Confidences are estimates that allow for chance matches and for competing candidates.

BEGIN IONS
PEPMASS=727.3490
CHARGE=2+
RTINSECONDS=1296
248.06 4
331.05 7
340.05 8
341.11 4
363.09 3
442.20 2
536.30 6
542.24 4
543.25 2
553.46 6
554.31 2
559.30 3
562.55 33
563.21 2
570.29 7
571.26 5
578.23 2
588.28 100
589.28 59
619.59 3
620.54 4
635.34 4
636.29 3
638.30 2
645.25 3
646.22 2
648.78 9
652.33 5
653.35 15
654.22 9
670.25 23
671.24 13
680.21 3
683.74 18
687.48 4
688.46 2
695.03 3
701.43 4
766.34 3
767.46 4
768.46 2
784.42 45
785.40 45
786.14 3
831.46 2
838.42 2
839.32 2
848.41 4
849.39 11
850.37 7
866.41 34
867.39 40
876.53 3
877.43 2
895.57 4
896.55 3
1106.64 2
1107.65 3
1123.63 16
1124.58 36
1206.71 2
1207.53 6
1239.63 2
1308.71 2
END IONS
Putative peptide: [Carbamidomethyl]-TGDPNQPVPQDTK
Confidence: 0.65
Not ruled out: TGD[Carbamidomethyl]PNQPVPQDTK 0.20; another sequence or form 0.15
The doubt is over which residue is modified.
Observed mass: 1452.683 Da
Fragment annotation for the first candidate:
248.06 → y2
331.05 → b3
363.09 → y3
542.24 → b5
562.55 → y10²⁺
570.29 → y5-H2O
588.28 → y5
648.78 → y12²⁺
652.33 → b6-H2O
653.35 → b6-NH3
670.25 → b6
671.24 → b6 iso1
687.48 → y6
688.46 → y6 iso1
766.34 → y7-H2O
784.42 → y7
838.42 → a8
848.41 → b8-H2O
849.39 → b8-NH3
850.37 → b8-NH3 iso1
866.41 → b8
1123.63 → y10

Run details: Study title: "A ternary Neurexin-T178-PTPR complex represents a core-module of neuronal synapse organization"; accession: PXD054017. Species in the dataset: Mus musculus and Rattus norvegicus. Sample conditions: material: brain membrane fraction; treatment: affinity purification with anti-GBRA1; method: Orbitrap Elite, CID top10. The digesting enzyme was trypsin. Expect fragment mass errors of up to 0.5 m/z.